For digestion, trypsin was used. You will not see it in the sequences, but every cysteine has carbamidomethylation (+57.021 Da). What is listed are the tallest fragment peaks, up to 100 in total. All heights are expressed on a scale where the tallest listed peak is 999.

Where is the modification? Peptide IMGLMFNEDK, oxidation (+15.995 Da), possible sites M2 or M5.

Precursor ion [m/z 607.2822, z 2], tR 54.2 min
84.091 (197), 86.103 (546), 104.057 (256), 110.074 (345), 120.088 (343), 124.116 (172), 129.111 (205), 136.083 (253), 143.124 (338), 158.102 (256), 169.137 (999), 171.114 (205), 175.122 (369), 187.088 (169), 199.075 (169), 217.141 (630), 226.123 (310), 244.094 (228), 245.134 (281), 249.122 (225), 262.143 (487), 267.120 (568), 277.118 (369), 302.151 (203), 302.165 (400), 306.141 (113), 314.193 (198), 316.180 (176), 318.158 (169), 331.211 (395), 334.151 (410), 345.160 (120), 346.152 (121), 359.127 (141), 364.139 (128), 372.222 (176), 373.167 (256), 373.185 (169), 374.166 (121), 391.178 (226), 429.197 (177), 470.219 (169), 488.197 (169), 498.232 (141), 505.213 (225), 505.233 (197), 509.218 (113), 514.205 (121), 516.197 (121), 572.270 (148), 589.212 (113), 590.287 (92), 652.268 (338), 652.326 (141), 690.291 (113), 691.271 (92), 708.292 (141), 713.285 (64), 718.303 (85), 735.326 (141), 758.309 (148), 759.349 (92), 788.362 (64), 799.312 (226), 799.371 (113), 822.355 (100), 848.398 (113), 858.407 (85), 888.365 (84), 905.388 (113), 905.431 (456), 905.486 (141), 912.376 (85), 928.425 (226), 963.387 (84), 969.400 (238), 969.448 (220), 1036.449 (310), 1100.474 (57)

Modification site M5, peptide IMGLM(ox)FNEDK. The signal assigned to b2 at 245.134, y6 at 799.312 and y8 at 969.448 is compatible with M5 and not with M2.

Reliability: 99%
Peaks accounted for: y2 (262.14); y3 (391.18); y4 (505.23); y5 (652.27); y6 (799.31); y8 (969.45); y9 (1100.47); b2 (245.13); b3 (302.15); y3-H2O (373.17); y3-NH3 (374.17); y4-NH3 (488.20); y6-CH4SO (735.33); y8-CH4SO (905.43); a2 (217.14)